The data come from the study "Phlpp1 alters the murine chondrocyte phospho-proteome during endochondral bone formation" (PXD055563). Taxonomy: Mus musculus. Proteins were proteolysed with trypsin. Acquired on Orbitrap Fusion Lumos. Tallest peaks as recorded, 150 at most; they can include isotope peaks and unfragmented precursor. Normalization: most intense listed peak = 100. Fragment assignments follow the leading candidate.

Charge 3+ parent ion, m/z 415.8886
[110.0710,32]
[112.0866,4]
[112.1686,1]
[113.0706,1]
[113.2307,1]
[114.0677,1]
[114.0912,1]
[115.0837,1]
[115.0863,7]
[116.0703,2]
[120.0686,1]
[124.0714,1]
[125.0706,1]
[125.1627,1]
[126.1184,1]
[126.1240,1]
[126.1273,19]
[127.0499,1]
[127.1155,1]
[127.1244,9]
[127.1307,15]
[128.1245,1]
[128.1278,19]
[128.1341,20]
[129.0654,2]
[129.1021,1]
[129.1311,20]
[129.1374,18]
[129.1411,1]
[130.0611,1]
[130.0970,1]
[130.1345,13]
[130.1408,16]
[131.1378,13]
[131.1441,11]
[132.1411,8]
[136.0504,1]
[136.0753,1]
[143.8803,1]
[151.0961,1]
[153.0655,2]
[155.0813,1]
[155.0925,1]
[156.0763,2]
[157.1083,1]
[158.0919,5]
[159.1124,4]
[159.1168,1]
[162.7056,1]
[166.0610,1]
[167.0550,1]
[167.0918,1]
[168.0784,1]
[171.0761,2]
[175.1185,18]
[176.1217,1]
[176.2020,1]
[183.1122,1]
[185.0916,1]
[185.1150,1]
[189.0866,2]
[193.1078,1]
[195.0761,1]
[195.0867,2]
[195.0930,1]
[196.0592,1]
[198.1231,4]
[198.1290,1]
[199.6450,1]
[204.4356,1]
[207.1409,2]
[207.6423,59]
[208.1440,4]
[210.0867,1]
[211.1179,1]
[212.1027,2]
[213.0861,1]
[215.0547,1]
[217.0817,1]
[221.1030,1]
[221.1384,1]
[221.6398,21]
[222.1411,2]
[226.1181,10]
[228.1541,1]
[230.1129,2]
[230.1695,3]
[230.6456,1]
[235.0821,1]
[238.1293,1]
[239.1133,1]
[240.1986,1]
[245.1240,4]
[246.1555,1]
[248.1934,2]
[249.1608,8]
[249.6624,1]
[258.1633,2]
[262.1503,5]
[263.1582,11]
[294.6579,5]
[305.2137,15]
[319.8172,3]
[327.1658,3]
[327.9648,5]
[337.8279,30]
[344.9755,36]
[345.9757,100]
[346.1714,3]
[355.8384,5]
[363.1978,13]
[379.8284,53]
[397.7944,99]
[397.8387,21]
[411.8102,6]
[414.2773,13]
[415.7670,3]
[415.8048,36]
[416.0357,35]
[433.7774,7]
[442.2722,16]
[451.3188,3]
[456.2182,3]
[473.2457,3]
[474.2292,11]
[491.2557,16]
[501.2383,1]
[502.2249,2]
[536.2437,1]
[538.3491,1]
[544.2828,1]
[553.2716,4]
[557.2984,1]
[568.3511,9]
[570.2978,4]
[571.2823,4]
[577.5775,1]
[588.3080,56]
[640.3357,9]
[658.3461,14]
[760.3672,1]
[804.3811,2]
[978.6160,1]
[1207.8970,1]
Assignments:
588.3080	y5
110.0710	Imm-H
221.6398	b1++
129.1311	tag reporter
128.1341	tag reporter
126.1273	tag reporter
128.1278	tag reporter
129.1374	tag reporter
175.1185	y1
130.1408	tag reporter
491.2557	y4
442.2722	b1
127.1307	tag reporter
305.2137	tag ion
658.3461	b3
131.1378	tag reporter
414.2773	a1
130.1345	tag reporter
363.1978	y3
474.2292	y4-NH3
263.1582	b2-H2O++
131.1441	tag reporter
127.1244	tag reporter
640.3357	b3-H2O
132.1411	tag reporter
158.0919	y1-NH3
294.6579	y5++
262.1503	y2
570.2978	y5-H2O
571.2823	y5-NH3
245.1240	y2-NH3
112.0866	Imm-R-NH3
473.2457	y4-H2O
327.1658	int. PQT
346.1714	y3-NH3
804.3811	y7
222.1411	b1++ M+1
126.1184	tag reporter
128.1245	tag reporter
176.1217	y1 M+1
126.1240	tag reporter
157.1083	y1-H2O
129.1411	tag reporter
Call: [TMTpro]-HTDPQTSR
Chance of being right: 0.99
Precursor mass error: +0.5 ppm; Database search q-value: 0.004; Source protein: Ras GTPase-activating protein 3 (Rasa3, Q60790); Position in protein: 503-510; Precursor neutral mass: 1244.644 Da; Cleavage: one end was not made by the enzyme; Stretches of unproven order: T2-D3